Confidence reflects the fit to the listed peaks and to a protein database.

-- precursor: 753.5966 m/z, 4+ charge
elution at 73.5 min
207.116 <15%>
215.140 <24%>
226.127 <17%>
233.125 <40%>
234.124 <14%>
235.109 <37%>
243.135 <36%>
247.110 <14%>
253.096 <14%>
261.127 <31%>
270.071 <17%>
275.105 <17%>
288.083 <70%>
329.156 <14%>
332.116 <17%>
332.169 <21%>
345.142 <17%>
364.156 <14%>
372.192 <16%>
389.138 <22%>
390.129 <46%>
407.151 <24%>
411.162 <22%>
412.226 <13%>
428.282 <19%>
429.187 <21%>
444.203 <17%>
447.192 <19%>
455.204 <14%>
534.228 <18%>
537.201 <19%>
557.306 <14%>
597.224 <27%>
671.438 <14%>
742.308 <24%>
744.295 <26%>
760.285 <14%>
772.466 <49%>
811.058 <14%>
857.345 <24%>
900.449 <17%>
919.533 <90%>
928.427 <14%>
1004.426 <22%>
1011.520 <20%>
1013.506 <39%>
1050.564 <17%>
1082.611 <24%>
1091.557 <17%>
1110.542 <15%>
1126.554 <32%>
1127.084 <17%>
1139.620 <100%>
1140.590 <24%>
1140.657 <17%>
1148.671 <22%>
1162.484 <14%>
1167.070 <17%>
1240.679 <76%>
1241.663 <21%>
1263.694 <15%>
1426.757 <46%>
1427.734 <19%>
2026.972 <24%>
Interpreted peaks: 1139.620 = y10, 919.533 = y8, 1240.679 = y11, 288.083 = b3, 772.466 = y7, 1426.757 = y12, 1082.611 = y9, 411.162 = internal DSAH, 428.282 = y4, 270.071 = b3-H2O, 1167.070 = y20++, 345.142 = internal ADSA
Match: GDDFFPYADSAHDFWTGYFTSRPALK, high, 90%
Formula: C142H187N33O41; Share of listed intensity explained: 34%; Bond coverage: 9 of 25; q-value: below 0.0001

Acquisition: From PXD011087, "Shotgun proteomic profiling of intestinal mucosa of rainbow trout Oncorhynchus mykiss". Sample from Oncorhynchus mykiss. Sample details: material: posterior intestinal mucosa; treatment: Yersinia ruckeri biotype 1 (CSF007-82) bath exposure; time: 3 days post exposure; extract: FASP tryptic digest. Digestion: trypsin. Tandem mass spectra were obtained on TripleTOF 5600.